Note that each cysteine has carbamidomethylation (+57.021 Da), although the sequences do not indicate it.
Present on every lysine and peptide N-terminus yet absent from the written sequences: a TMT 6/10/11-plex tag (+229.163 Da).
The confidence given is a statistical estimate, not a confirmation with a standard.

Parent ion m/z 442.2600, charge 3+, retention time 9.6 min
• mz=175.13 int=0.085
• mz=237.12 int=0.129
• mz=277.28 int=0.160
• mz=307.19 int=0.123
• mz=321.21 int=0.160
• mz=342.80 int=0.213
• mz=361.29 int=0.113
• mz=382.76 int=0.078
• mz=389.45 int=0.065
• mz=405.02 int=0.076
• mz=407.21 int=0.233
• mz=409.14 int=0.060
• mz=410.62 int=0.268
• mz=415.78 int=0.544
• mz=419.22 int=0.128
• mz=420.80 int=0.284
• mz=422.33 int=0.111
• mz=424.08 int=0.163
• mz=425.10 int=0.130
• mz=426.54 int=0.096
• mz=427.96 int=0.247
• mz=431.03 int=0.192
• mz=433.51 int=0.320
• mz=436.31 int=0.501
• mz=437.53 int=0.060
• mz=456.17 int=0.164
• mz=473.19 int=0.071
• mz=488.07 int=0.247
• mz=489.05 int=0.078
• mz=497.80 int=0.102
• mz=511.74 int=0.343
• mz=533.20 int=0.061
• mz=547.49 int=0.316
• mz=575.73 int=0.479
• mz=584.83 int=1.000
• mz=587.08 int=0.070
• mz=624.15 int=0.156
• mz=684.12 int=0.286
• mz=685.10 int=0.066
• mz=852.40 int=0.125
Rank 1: SRPAPVGQAGR
Est. probability: 99%
Competing matches: none close
Intensity explained: 48%
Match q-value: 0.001
Source protein: Kelch domain-containing protein 7A (Klhdc7a, A2APT9)
Protein positions: 42-52
Fragment ions: 175.13 is y(1), 237.12 is b(2)++, 321.21 is b(4)++, 342.80 is y(7)++, 419.22 is b(6)++, 426.54 is y(9)++, 431.03 is y(4), 436.31 is parent-H2O+++, 456.17 is b(2)-NH3, 473.19 is b(2), 488.07 is y(5), 489.05 is y(5) M+1, 511.74 is b(8)++, 547.49 is b(9)++, 575.73 is b(10)++, 587.08 is y(6), 624.15 is b(4)-NH3, 684.12 is y(7), 685.10 is y(7) M+1, 852.40 is y(9)

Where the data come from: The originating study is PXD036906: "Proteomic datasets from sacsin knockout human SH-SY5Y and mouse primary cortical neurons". The sample originates from Mus musculus. Protein digestion was performed with trypsin. The fragments were produced by CID. Low-resolution MS/MS; allow 0.5 m/z on fragment masses.